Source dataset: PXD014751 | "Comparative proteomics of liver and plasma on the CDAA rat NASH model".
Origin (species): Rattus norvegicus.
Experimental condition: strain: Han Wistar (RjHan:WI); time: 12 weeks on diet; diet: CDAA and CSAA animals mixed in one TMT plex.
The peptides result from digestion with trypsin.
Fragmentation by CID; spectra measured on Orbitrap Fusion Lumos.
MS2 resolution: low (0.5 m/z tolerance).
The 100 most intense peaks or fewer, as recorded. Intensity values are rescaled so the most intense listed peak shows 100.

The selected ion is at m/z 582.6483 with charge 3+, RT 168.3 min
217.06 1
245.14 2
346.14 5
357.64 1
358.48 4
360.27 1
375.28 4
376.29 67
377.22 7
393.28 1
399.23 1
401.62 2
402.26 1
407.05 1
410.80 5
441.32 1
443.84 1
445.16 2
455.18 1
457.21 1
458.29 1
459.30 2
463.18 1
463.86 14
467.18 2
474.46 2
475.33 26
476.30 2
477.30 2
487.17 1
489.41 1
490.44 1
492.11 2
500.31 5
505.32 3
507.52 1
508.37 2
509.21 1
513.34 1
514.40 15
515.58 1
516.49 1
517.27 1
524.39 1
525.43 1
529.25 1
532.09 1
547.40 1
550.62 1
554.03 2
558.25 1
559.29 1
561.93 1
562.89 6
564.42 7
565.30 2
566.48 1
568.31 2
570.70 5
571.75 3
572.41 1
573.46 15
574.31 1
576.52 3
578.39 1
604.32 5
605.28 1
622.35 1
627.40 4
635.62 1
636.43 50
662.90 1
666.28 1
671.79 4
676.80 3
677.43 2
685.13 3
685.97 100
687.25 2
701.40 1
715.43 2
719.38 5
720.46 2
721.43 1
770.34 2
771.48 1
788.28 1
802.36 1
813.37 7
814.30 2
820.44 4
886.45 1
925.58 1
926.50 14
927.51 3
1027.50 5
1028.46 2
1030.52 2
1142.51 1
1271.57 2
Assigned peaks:
y1: 376.29
y2: 475.33
y3: 604.32
y4: 719.38
y5: 820.44
y5^2: 410.80
y6^2: 467.18
b5: 813.37
b6: 926.50
b6^2: 463.86
b7: 1027.50
b7^2: 514.40
b9^2: 636.43
b10^2: 685.97
b7-H2O^2: 505.32
b8-H2O^2: 562.89
b9-H2O^2: 627.40
y1 iso1: 377.22
y2 iso1: 476.30
y3 iso1: 605.28
y4 iso1: 720.46
b5 iso1: 814.30
b6 iso1: 927.51
b7 iso1: 1028.46
Candidate sequences: {"(tmt)-YDASFITDEVK(tmt)": "99%"}
Molecular formula: C74[13C]8H126N14[15N]2O25
Theoretical neutral mass: 1744.9289 Da
Precursor error: -3.3 ppm
Intensity explained: 71%
Bond coverage: 6 of 10
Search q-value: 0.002
Protein match: Microsomal triglyceride transfer protein large subunit (Mttp, D4A1W8)
Residues: 511-521
Taxon: Rattus norvegicus
Residues whose order the peaks leave open: Y1-F5